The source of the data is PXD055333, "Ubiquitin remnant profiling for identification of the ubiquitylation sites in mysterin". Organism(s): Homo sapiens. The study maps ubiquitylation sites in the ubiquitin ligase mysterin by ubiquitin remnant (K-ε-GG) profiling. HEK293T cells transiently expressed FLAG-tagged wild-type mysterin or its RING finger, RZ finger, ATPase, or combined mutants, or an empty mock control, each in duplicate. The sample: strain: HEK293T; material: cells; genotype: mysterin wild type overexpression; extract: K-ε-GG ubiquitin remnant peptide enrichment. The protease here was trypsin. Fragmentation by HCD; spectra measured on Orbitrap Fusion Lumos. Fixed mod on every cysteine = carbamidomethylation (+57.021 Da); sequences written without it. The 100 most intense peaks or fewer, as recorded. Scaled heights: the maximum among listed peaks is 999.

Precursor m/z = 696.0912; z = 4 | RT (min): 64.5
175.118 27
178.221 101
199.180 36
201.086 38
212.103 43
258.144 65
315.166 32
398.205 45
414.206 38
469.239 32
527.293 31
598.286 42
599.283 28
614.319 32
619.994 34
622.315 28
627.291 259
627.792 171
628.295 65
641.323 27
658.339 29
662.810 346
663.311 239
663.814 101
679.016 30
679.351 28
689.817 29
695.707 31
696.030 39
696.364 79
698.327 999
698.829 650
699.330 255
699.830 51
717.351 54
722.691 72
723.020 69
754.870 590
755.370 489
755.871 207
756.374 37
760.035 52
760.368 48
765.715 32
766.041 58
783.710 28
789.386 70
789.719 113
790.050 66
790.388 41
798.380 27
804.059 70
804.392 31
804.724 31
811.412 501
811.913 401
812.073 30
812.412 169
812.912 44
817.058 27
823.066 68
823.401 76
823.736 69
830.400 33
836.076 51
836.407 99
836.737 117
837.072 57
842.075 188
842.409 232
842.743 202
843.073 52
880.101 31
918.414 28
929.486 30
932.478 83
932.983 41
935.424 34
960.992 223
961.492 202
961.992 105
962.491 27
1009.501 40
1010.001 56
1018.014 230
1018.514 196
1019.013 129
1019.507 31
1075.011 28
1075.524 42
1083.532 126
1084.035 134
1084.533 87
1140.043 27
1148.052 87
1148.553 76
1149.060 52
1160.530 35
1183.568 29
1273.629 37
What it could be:
1. SGLGTAEMNGK[+114.0429]LIAAGGYNREECLR (confidence 0.99)
Modifications: a diglycine remnant of ubiquitin on K11
Calculated monoisotopic mass: 2780.3334 Da
Cleavages seen: 14 of 24
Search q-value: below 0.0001
Source protein: Influenza virus NS1A-binding protein (IVNS1ABP, Q9Y6Y0)
Protein positions: 359-383
Protein's organism: Homo sapiens
Order not shown by the fragments: S1-L3, G16-L24
What each peak is: 175.118 = y1, 201.086 = internal AE, 258.144 = b3, 315.166 = b4, 398.205 = b5-H2O, 469.239 = b6-H2O, 527.293 = internal NGK[+114.0429]L, 598.286 = b7-H2O, 627.291 = y10++, 627.792 = y10++ M+1, 628.295 = y10++ M+2, 662.810 = y11++, 663.311 = y11++ M+1, 663.814 = y11++ M+2, 679.016 = y17+++, 679.351 = y17+++ M+1, 689.817 = y12-NH3++, 698.327 = y12++, 698.829 = y12++ M+1, 699.330 = y12++ M+2, 699.830 = y12++ M+3, 722.691 = y18+++, 723.020 = y18+++ M+1, 754.870 = y13++, 755.370 = y13++ M+1, 755.871 = y13++ M+2, 756.374 = y13++ M+3, 765.715 = y19+++, 789.386 = y20+++, 789.719 = y20+++ M+1, 790.050 = y20+++ M+2, 790.388 = y20+++ M+3, 811.412 = y14++, 811.913 = y14++ M+1, 812.412 = y14++ M+2, 812.912 = y14++ M+3, 823.066 = y21+++, 823.401 = y21+++ M+1, 823.736 = y21+++ M+2, 842.075 = y22+++, 842.409 = y22+++ M+1, 842.743 = y22+++ M+2, 843.073 = y22+++ M+3, 918.414 = b10, 932.478 = y15++, 932.983 = y15++ M+1, 960.992 = y16++, 961.492 = y16++ M+1, 961.992 = y16++ M+2, 962.491 = y16++ M+3, 1009.501 = y17-NH3++, 1010.001 = y17-NH3++ M+1, 1018.014 = y17++, 1018.514 = y17++ M+1, 1019.013 = y17++ M+2, 1019.507 = y17++ M+3, 1075.011 = y18-NH3++, 1083.532 = y18++, 1084.035 = y18++ M+1, 1084.533 = y18++ M+2, 1148.052 = y19++, 1148.553 = y19++ M+1, 1149.060 = y19++ M+2, 1160.530 = b11, 1183.568 = y20++, 1273.629 = b12